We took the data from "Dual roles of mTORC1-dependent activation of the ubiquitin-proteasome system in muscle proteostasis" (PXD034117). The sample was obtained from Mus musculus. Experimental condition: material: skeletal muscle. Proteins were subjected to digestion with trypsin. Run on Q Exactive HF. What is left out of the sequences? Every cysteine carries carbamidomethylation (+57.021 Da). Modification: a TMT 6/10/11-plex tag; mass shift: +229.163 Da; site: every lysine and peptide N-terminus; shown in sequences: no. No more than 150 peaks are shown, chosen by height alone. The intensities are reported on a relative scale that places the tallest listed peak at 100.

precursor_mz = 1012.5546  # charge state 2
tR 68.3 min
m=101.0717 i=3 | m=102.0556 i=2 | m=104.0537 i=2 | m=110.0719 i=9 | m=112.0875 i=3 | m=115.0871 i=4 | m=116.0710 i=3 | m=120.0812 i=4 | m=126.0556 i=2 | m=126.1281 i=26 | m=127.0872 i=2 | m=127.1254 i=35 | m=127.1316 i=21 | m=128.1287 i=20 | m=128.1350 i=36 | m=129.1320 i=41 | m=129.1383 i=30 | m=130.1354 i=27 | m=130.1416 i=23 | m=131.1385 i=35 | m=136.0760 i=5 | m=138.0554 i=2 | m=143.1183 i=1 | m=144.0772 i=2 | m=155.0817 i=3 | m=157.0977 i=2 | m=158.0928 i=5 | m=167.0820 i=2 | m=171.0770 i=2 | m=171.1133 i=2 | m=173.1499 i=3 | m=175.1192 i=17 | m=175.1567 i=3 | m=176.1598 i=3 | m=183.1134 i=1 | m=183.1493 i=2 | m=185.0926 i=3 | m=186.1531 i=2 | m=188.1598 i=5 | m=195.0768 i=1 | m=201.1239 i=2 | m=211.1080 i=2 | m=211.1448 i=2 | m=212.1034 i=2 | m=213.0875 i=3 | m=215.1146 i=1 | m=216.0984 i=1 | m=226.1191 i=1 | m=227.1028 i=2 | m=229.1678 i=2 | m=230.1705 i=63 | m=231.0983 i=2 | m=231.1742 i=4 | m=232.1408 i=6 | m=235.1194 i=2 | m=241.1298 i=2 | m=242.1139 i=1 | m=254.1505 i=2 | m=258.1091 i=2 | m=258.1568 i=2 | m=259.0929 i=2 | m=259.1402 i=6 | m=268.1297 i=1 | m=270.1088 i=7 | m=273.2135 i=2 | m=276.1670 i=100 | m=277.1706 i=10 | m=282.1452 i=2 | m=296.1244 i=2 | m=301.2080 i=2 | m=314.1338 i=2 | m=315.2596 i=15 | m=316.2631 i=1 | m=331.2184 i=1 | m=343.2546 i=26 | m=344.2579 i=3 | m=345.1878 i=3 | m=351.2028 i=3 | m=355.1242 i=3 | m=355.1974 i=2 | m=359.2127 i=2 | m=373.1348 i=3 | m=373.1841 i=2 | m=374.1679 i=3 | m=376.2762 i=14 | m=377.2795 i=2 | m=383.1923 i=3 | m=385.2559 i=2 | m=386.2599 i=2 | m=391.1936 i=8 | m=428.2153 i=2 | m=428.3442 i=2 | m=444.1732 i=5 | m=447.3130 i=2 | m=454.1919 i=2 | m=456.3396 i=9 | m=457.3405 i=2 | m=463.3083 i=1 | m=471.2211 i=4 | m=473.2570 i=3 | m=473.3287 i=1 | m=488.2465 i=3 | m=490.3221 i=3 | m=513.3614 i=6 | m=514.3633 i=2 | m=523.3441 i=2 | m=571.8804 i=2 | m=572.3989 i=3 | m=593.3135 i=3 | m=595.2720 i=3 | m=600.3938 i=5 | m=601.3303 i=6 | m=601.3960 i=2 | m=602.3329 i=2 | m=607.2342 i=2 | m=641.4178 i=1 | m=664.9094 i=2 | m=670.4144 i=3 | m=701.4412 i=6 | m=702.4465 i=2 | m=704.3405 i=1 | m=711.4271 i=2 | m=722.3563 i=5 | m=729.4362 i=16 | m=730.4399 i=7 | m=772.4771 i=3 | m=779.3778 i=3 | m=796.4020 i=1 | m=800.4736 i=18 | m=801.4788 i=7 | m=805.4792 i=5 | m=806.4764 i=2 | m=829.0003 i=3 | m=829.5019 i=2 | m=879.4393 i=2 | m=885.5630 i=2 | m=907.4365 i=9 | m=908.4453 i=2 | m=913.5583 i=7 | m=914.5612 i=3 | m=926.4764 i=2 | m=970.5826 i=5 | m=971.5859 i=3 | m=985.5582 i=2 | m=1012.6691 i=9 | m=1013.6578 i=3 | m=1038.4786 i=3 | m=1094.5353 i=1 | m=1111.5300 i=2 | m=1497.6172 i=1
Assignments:
y1 175.1192
y2 276.1670
y3 391.1936
y4 488.2465
y5 601.3303
b1 343.2546
b2 456.3396
b3 513.3614
b4 600.3938
b5 729.4362
b6 800.4736
b7 913.5583
b8 970.5826
y1-NH3 158.0928
y2-H2O 258.1568
y2-NH3 259.1402
y3-H2O 373.1841
y3-NH3 374.1679
y4-NH3 471.2211
y14-NH3++ 704.3405
b5-H2O 711.4271
a1 315.2596
a2 428.3442
a4 572.3989
a5 701.4412
a6 772.4771
a7 885.5630
int(GP-CO) 127.0872
int(LG-CO) 143.1183
int(GP) 155.0817
int(PS-CO) 157.0977
int(PS-H2O) 167.0820
int(LG) 171.1133
int(LP-CO) 183.1493
int(PS) 185.0926
int(LP) 211.1448
int(PN(+0.98)) 213.0875
int(GPS) 242.1139
int(PGD) 270.1088
int(PSP) 282.1452
int(PN(+0.98)T-H2O) 296.1244
int(PN(+0.98)T) 314.1338
int(LGPS) 355.1974
int(PGDL) 383.1923
int(PSPGD) 454.1919
int(PGDLPN(+0.98)) 595.2720
imm E 102.0556
imm R-NH3 112.0875
cleaved tag 230.1705
tag reporter 126.1281
tag reporter 127.1254
tag reporter 127.1316
tag reporter 128.1287
tag reporter 128.1350
tag reporter 129.1320
tag reporter 129.1383
tag reporter 130.1354
tag reporter 130.1416
tag reporter 131.1385
cleaved tag 13C 231.1742
y2 13C 277.1706
a1 13C 316.2631
b1 13C 344.2579
b2 13C 457.3405
b3 13C 514.3633
b4 13C 601.3960
y5 13C 602.3329
a5 13C 702.4465
b5 13C 730.4399
b6 13C 801.4788
b7 13C 914.5612
b8 13C 971.5859
Putative IDs:
1. LLGSEALGPSPGDLPN(+0.98)TR - 0.99
Modified residues: deamidation on N16 | Precursor mass error: +7.8 ppm | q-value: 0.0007 | Species: Mus musculus | Residues whose order the peaks leave open: P9-D13